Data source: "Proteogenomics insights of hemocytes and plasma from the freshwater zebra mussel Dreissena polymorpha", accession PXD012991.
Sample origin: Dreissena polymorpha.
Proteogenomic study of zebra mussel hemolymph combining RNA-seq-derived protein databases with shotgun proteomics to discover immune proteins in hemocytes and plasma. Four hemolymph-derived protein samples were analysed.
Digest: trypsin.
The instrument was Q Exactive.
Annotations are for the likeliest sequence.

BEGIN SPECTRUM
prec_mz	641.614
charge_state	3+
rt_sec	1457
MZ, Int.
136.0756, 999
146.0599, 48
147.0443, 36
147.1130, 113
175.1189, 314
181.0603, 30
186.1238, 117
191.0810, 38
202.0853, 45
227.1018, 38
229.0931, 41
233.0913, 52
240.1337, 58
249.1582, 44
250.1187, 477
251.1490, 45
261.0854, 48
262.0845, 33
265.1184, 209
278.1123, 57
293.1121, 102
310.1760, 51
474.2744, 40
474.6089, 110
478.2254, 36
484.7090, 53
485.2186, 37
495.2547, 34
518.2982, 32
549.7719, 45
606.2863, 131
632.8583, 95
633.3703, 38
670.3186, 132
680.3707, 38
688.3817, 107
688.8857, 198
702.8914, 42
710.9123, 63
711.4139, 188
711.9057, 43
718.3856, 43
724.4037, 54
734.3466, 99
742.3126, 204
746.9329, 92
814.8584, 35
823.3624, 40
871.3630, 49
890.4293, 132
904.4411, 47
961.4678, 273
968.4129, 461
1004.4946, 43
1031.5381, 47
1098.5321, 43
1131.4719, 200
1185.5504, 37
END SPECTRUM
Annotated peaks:
m/z 136.0756: imm(Y)
m/z 147.1130: y1
m/z 186.1238: int(GK)
m/z 227.1018: int(PE)
m/z 229.0931: int(NN)
m/z 250.1187: a2
m/z 261.0854: b2-NH3
m/z 278.1123: b2
m/z 310.1760: y2
m/z 484.7090: y8++
m/z 495.2547: y4
m/z 742.3126: y6
m/z 814.8584: y14-NH3++
m/z 823.3624: y14++
m/z 871.3630: y7
m/z 968.4129: y8
m/z 1131.4719: y9
Rank 1: NYNNTGKYPESC[Carbamidomethyl]GQYK - 99%
Calculated mass: 1921.8265 Da
Share of listed intensity explained: 47%
Backbone bonds with an ion: 8 of 15
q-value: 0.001